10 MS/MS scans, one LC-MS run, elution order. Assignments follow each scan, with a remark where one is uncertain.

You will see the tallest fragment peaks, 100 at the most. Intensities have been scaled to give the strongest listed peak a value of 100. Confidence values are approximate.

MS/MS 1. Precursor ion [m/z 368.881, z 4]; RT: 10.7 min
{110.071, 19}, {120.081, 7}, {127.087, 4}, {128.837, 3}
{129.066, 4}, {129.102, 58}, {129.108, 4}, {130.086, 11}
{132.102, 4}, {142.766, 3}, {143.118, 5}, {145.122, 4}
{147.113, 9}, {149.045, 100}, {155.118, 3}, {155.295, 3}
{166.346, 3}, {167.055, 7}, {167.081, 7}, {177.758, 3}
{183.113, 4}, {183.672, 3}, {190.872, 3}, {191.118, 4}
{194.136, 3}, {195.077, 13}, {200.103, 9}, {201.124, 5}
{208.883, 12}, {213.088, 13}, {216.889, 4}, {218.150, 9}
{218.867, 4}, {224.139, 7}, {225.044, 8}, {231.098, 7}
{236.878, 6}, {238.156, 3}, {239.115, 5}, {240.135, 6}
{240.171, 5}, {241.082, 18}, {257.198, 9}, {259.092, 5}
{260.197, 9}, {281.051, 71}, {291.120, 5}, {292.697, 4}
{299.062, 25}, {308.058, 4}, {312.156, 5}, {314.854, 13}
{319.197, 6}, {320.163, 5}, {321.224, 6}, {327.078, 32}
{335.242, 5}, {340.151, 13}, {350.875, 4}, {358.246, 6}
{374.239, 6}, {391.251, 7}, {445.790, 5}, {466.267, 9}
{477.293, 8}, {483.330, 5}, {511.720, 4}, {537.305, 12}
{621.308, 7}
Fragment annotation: none made
Candidates, best first: not identified

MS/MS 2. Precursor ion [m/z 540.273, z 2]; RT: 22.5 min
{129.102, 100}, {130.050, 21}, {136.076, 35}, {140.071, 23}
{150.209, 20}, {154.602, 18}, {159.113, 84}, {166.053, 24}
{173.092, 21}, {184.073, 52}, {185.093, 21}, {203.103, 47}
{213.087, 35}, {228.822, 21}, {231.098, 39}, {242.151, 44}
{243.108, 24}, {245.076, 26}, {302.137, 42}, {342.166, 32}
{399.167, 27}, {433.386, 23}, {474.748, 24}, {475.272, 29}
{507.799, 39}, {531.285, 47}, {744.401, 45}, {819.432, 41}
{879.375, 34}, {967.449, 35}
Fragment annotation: none made
Candidates, best first: none found

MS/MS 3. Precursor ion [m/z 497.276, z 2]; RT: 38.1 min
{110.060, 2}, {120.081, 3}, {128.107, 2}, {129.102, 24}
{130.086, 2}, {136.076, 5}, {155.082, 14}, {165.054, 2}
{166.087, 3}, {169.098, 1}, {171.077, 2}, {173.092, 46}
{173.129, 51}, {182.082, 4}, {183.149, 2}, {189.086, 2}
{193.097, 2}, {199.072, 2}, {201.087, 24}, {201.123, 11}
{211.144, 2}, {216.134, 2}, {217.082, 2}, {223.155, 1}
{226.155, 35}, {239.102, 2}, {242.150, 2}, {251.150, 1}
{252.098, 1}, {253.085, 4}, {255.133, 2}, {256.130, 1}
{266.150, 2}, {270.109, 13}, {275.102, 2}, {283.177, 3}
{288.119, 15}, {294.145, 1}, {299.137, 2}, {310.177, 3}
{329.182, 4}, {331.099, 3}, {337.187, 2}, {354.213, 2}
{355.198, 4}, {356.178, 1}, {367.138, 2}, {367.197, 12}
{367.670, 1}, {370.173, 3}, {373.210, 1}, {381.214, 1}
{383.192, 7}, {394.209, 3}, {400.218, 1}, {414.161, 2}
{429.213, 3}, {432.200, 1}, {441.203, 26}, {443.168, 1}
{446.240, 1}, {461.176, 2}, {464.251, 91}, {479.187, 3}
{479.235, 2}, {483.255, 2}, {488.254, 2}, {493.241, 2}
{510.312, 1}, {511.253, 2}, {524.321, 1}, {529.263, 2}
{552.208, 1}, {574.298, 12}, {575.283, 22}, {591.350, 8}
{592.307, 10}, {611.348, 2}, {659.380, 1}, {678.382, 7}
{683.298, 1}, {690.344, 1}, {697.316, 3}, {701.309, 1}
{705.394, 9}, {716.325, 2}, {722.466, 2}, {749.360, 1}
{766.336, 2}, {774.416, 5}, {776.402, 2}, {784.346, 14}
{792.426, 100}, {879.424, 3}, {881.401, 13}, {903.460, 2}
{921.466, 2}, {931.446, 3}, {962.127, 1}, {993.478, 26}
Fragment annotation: none made
Candidates, best first: no confident match
A peptide near this m/z would explain some peaks: AESLQPKGY (2+), giving 182.082 (y1+); 201.087 (b2+); 239.102 (y2+); 288.119 (b3+); 367.197 (y3+); 464.251 (y4+); 529.263 (b5+); 592.307 (y5+); 705.394 (y6+); 792.426 (y7+); 921.466 (y8+)

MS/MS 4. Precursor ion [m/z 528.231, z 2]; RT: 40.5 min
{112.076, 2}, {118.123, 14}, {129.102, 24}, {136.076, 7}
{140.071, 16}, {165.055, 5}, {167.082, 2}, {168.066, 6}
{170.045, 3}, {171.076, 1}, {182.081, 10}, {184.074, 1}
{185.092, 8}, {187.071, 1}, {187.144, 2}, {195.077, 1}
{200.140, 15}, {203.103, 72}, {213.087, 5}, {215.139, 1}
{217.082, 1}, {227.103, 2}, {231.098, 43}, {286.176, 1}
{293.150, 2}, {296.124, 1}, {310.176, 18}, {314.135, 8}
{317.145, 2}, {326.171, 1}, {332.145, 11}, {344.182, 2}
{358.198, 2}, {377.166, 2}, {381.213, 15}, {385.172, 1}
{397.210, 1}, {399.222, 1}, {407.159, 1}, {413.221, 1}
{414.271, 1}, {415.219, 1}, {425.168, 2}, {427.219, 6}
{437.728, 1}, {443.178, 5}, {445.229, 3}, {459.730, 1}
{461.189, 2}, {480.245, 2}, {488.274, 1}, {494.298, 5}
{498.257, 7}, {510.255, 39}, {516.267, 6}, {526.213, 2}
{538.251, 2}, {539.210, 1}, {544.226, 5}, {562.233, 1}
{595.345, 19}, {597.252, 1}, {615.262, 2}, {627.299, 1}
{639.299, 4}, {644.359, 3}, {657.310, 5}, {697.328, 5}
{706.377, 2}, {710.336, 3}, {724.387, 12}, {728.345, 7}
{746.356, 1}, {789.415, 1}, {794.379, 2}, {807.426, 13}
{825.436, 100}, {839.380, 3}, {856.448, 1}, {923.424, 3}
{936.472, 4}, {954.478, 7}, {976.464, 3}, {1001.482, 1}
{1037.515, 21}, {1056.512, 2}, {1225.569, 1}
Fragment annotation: 182.081 (y1+ +Y); 526.213 (y4+ +ENT); 639.299 (y5+ +L); 231.098 (b2+ +ET); 213.087 (b2-H2O+); 203.103 (a2+); 136.076 (Y immonium)
Candidates, best first: {"ETGELENTY": "very weak", "EPSEPEPSPS": "very weak"}
Another sequence also explains some of the peaks.
Probably mixed in: TETETIAKY (2+), giving 310.176 (y2+); 332.145 (b3+); 381.213 (y3+); 461.189 (b4+); 494.298 (y4+); 562.233 (b5+); 595.345 (y5+); 724.387 (y6+); 746.356 (b7+); 825.436 (y7+); 954.478 (y8+)

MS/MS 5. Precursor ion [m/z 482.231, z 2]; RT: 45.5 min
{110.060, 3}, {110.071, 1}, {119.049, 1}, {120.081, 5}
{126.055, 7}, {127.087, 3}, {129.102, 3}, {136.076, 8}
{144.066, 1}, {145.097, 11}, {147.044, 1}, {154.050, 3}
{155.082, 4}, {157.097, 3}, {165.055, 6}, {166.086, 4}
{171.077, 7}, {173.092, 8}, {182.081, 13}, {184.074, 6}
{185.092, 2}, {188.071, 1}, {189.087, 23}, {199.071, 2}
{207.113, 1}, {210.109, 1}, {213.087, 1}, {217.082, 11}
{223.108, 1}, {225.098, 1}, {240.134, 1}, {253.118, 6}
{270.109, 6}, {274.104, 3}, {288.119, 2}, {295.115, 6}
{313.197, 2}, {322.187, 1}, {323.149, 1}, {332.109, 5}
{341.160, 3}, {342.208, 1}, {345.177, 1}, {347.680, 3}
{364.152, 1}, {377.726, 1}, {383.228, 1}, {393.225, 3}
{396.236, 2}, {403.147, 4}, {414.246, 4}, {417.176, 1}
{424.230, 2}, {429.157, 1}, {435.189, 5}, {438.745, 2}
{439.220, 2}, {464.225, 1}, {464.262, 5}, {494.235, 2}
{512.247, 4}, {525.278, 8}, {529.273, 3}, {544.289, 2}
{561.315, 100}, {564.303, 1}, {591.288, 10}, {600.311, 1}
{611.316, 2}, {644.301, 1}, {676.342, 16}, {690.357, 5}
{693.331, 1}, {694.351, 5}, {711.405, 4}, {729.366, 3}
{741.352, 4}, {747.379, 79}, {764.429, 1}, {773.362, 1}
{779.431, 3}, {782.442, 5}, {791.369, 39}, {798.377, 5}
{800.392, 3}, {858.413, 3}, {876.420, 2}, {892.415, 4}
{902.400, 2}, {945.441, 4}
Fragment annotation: 166.086 (y1+ +F); 322.187 (y2+ +R); 393.225 (y3+ +A); 464.262 (y4+ +A); 561.315 (y5+ +P); 676.342 (y6+ +D); 791.369 (y7+ +D); 892.415 (y8+ +T); 173.092 (b2+ +AT); 288.119 (b3+ +D); 403.147 (b4+ +D); 798.377 (b8+); 544.289 (y5-NH3+); 773.362 (y7-H2O+); 155.082 (b2-H2O+); 270.109 (b3-H2O+); 145.097 (a2+); 189.087 (internal TD-CO); 199.071 (internal TD-H2O); 213.087 (internal DP); 217.082 (internal TD); 240.134 (internal PAA); 332.109 (internal TDD); 396.236 (internal PAAR); 120.081 (F immonium)
Candidates, best first: {"ATDDPAARF": "very strong"}
Modifications: none | Matched intensity: 49% | Bond coverage: 8 of 8 | Order not fixed by the main ion series: none
Probably mixed in: SPSKPTLAY (2+), giving 182.081 (y1+); 185.092 (b2+); 253.118 (y2+); 564.303 (y5+); 711.405 (b7+); 779.431 (y7+); 782.442 (b8+)

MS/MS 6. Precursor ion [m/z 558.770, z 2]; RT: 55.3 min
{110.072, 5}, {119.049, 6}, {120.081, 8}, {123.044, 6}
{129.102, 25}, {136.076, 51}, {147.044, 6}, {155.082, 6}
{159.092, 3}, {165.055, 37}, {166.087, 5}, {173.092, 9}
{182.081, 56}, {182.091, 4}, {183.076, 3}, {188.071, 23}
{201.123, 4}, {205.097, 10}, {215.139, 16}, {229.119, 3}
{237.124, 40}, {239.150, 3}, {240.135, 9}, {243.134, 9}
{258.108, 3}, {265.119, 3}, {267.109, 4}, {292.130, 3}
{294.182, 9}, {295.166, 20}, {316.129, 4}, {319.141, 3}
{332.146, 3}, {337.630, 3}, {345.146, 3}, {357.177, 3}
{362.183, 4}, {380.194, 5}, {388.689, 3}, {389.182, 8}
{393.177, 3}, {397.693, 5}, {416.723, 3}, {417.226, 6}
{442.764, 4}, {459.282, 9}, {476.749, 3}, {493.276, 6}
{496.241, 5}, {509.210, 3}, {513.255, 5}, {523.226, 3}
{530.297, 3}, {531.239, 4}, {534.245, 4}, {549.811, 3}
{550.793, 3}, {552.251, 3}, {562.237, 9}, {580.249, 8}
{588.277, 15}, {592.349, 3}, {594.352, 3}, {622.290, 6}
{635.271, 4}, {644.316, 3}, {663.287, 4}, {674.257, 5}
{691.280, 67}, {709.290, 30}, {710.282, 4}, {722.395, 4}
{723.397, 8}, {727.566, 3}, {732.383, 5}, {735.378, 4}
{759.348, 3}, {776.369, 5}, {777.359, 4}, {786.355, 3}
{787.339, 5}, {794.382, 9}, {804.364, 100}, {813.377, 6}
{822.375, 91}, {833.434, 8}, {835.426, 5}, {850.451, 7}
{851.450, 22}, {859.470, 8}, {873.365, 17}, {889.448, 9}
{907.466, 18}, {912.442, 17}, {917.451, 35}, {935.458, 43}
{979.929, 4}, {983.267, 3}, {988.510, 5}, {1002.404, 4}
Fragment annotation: 182.081 (y1+ +Y); 295.166 (y2+ +L); 580.249 (b5+); 709.290 (b6+ +E); 822.375 (b7+ +L); 935.458 (b8+ +L); 183.076 (b2-H2O+); 562.237 (b5-H2O+); 691.280 (b6-H2O+); 804.364 (b7-H2O+); 917.451 (b8-H2O+); 173.092 (a2+); 552.251 (a5+); 794.382 (a7+); 907.466 (a8+); 215.139 (internal EL-CO); 243.134 (internal EL); 267.109 (internal HE); 362.183 (internal HEL-H2O); 380.194 (internal HEL); 493.276 (internal HELL); 509.210 (internal NQHE); 110.072 (H immonium); 136.076 (Y immonium)
Candidates, best first: {"EANQHELLY": "strong"}
Modifications: none | Matched intensity: 54% | Bond coverage: 4 of 8 | Order not fixed by the main ion series: E1-H5

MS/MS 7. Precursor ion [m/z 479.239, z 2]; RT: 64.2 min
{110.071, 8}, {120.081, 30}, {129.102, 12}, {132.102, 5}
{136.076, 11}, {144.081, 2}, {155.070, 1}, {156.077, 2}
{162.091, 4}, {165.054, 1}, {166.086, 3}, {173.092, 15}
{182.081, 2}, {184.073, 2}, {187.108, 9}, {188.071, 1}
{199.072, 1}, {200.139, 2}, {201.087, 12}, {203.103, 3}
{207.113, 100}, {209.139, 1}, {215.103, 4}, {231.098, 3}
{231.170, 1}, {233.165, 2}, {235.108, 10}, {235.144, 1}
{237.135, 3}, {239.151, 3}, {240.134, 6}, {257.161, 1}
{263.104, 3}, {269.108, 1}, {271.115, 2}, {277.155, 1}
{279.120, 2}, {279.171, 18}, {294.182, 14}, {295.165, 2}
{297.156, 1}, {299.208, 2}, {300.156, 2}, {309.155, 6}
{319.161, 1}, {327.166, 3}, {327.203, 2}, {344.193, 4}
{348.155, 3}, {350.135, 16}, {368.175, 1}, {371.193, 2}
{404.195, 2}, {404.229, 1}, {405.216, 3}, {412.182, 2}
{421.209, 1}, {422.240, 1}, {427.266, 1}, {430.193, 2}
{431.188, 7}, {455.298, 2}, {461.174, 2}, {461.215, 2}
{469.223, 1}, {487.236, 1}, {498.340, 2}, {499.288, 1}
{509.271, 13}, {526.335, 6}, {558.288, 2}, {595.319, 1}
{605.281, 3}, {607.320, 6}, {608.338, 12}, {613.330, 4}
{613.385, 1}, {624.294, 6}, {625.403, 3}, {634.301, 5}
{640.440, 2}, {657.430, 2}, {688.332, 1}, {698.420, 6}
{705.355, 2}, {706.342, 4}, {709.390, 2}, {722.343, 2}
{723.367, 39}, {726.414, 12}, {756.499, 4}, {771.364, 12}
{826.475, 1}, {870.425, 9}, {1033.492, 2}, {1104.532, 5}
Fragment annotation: 166.086 (y1+ +F); 294.182 (y2+ +K); 422.240 (y3+ +Q); 509.271 (y4+ +S); 608.338 (y5+ +V); 723.367 (y6+ +D); 235.108 (b2+ +SF); 350.135 (b3+ +D); 277.155 (y2-NH3+); 404.229 (y3-H2O+); 405.216 (y3-NH3+); 705.355 (y6-H2O+); 706.342 (y6-NH3+); 431.188 (b4-H2O+); 207.113 (a2+); 187.108 (internal VS); 215.103 (internal DV); 257.161 (internal QK); 263.104 (internal FD); 344.193 (internal SQK); 430.193 (internal DVSQ); 120.081 (F immonium)
Candidates, best first: {"SFDVSQKF": "very strong"}
Modifications: none | Matched intensity: 51% | Bond coverage: 6 of 7 | Order not fixed by the main ion series: S1-F2
Probably mixed in: AEVAKNLVL (2+), giving 132.102 (y1+); 201.087 (b2+); 231.170 (y2+); 300.156 (b3+); 371.193 (b4+); 499.288 (b5+); 613.330 (b6+); 657.430 (y6+); 726.414 (b7+); 756.499 (y7+)

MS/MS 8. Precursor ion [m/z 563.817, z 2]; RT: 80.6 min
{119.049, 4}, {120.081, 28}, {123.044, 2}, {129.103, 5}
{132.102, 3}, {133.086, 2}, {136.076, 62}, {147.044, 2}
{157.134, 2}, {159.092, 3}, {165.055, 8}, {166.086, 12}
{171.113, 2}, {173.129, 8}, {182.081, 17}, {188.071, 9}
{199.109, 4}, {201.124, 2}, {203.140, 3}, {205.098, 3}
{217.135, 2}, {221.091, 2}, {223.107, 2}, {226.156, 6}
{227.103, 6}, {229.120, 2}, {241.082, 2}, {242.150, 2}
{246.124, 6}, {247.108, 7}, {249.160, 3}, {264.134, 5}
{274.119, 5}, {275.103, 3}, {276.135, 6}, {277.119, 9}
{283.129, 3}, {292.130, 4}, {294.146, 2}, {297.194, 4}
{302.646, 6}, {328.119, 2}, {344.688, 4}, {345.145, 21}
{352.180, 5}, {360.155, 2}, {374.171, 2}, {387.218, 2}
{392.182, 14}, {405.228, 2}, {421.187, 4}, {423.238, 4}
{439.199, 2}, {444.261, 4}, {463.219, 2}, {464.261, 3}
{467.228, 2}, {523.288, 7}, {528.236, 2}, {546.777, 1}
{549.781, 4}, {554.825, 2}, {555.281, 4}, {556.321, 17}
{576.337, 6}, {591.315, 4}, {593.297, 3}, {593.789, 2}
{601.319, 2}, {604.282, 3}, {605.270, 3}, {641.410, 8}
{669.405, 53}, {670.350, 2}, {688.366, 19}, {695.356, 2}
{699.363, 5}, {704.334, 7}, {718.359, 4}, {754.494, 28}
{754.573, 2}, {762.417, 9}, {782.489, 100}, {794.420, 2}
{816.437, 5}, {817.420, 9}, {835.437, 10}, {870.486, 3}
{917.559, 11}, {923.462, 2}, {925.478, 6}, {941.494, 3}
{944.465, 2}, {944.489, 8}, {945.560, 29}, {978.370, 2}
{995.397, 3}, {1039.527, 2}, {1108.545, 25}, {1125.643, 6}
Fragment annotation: 182.081 (y1+ +Y); 345.145 (y2+ +Y); 556.321 (b5+); 669.405 (b6+ +L); 782.489 (b7+ +L); 945.560 (b8+ +Y); 641.410 (a6+); 754.494 (a7+); 917.559 (a8+); 136.076 (Y immonium)
Candidates, best first: {"RVVSNLLYY": "moderate"}
Probably mixed in: QYFPKAPEF (2+), giving 166.086 (y1+); 292.130 (b2+); 392.182 (y3+); 439.199 (b3+); 463.219 (y4+); 591.315 (y5+); 688.366 (y6+); 835.437 (y7+)

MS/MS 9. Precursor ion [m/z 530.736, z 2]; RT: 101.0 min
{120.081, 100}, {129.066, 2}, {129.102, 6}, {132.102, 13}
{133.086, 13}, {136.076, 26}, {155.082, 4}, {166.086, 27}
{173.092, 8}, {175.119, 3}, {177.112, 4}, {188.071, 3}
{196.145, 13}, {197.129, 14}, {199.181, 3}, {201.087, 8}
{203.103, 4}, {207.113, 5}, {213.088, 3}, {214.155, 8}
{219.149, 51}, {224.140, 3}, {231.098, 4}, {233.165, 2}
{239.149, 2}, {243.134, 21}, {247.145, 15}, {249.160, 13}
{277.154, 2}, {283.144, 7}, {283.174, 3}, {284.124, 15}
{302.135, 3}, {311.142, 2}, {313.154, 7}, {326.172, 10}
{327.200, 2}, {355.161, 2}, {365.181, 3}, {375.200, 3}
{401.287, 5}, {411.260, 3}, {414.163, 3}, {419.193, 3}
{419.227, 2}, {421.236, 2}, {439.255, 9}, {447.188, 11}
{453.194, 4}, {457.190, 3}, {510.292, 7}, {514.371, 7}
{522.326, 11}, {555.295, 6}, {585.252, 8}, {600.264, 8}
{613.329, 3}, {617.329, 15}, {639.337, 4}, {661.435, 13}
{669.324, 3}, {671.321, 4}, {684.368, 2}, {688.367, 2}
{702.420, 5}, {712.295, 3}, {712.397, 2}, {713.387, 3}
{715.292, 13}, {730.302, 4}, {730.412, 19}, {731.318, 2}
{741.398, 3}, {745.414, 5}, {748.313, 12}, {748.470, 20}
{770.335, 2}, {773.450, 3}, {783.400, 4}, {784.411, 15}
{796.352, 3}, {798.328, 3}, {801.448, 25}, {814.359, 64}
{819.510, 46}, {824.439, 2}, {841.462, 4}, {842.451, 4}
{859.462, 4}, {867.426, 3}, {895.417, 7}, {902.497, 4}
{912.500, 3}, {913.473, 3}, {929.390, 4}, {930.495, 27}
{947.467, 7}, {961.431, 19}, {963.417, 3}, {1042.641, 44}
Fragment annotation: 166.086 (y1+ +F); 313.154 (y2+ +F); 231.098 (b2+ +TE); 302.135 (b3+ +A); 585.252 (b6+ +PGE); 748.313 (b7+ +Y); 213.088 (b2-H2O+); 284.124 (b3-H2O+); 730.302 (b7-H2O+); 203.103 (a2+); 355.161 (internal EAPG); 447.188 (internal PGEY); 120.081 (F immonium); 136.076 (Y immonium)
Candidates, best first: {"TEAPGEYFF": "moderate"}

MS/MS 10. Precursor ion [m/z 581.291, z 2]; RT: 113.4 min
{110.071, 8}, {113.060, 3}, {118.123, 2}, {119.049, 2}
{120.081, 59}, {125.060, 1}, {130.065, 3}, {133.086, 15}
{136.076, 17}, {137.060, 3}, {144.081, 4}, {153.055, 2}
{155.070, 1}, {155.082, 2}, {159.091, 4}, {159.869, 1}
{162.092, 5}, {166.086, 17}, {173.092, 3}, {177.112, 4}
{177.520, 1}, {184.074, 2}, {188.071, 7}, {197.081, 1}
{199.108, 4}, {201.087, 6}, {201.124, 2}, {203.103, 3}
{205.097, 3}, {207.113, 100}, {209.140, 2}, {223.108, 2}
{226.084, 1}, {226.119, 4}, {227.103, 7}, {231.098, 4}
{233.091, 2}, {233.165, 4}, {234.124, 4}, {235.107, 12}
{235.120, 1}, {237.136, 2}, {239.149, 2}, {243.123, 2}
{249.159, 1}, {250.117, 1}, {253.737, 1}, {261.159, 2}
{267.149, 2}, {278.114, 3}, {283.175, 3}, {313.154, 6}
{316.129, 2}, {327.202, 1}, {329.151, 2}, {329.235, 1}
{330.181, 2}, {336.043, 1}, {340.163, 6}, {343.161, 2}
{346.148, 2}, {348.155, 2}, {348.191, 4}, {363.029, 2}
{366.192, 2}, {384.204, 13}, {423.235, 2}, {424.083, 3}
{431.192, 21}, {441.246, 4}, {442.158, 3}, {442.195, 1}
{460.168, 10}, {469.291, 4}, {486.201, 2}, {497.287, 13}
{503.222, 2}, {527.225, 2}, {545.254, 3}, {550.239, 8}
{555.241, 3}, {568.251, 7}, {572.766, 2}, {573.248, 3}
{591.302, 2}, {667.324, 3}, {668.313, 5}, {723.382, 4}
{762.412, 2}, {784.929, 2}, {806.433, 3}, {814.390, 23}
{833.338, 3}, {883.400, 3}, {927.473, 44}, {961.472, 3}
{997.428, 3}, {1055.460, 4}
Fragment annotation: 205.097 (y1+ +W); 431.192 (y3+ +PE); 568.251 (y4+ +H); 667.324 (y5+ +V); 814.390 (y6+ +F); 927.473 (y7+ +L); 235.107 (b2+ +SF); 348.191 (b3+ +L); 316.129 (y2-H2O+); 550.239 (y4-H2O+); 330.181 (b3-H2O+); 207.113 (a2+); 199.108 (internal PE-CO); 209.140 (internal VH-CO); 227.103 (internal PE); 233.165 (internal FL-CO); 235.120 (internal HP); 237.136 (internal VH); 261.159 (internal FL); 384.204 (internal FVH); 497.287 (internal LFVH); 110.071 (H immonium); 120.081 (F immonium); 159.091 (W immonium)
Candidates, best first: {"SFLFVHPEW": "strong"}
Modifications: none | Matched intensity: 59% | Bond coverage: 6 of 8 | Order not fixed by the main ion series: S1-F2, P7-E8

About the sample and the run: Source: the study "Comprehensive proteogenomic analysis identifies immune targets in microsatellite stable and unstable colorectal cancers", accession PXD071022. The sample under study is from Homo sapiens. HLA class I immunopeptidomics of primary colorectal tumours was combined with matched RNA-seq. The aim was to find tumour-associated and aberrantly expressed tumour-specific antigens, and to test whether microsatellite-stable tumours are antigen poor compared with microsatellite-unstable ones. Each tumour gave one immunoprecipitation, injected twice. The sample: material: primary tumor tissue (sigmoid colon); clinical group: colon adenocarcinoma; extract: HLA class I peptides (W6/32 immunoprecipitation). Digestion protocol: none (no protease). Instrument = Orbitrap Ascend.